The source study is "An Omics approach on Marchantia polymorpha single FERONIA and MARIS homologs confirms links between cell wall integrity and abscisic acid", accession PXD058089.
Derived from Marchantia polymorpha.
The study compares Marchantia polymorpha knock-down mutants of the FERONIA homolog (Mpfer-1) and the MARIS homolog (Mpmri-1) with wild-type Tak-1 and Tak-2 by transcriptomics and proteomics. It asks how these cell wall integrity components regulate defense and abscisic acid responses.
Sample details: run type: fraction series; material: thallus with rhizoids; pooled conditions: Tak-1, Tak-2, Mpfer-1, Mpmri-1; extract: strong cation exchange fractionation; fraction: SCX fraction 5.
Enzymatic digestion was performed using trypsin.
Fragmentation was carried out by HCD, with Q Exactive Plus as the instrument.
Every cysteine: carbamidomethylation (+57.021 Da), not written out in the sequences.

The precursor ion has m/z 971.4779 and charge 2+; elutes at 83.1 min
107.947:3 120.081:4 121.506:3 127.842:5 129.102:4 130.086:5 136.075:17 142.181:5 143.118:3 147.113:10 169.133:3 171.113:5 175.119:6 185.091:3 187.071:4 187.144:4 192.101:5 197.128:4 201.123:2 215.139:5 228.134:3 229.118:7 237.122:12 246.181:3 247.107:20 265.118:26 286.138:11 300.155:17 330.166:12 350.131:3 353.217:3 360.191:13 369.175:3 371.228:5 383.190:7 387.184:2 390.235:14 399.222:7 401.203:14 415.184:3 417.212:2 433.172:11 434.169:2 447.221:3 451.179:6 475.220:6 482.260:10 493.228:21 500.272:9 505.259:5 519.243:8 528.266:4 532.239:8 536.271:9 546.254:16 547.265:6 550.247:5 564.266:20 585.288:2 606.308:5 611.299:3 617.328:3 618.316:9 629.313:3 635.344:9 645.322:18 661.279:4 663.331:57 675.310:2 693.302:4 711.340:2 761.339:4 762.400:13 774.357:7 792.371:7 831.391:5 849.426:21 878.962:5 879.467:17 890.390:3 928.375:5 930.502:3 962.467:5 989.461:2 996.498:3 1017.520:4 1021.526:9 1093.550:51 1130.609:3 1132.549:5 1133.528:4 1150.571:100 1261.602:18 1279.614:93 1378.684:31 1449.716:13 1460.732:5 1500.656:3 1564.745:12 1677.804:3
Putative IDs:
1. YTLDAVEGPFSVGTDGSVK (99%)
PTMs: none
Calculated monoisotopic mass: 1940.9367 Da
Matched intensity: 76%
Bonds covered: 16 of 18
From protein: 33 kDa subunit of oxygen evolving system of photosystem II (AXG93_4295s1910, A0A176WD99)
Position in protein: 166-184
Species: Marchantia polymorpha
Peptide ends: one end was not made by the enzyme
Marked peaks: y1+ 147.11; y2+ 246.18; y4+ 390.24; y5+ 505.26; y6+ 606.31; y8+ 762.40; y9+ 849.43; y10+ 996.50; y11+ 1093.55; y12+ 1150.57; y14+ 1378.68; y15+ 1449.72; y16+ 1564.75; b2+ 265.12; b4+ 493.23; b5+ 564.27; b6+ 663.33; b7+ 792.37; b12+ 1279.61; y1-H2O+ 129.10; y1-NH3+ 130.09; y12-H2O+ 1132.55; b2-H2O+ 247.11; b3-H2O+ 360.19; b4-H2O+ 475.22; b5-H2O+ 546.25; b6-H2O+ 645.32; b7-H2O+ 774.36; b8-H2O+ 831.39; b12-H2O+ 1261.60; a2+ 237.12; a5+ 536.27; precursor-H2O++ 962.47; int(AV-CO) 143.12; int(AV) 171.11; int(DA) 187.07; int(TL-CO) 187.14; int(TL-H2O) 197.13; int(LD-CO) 201.12; int(TL) 215.14; int(LD) 229.12; int(DAV) 286.14; int(LDA) 300.16; int(TLD) 330.17; int(VEGP) 383.19; int(LDAV) 399.22; int(TLDA) 401.20; int(DAVE) 415.18; immonium F 120.08; immonium Y 136.08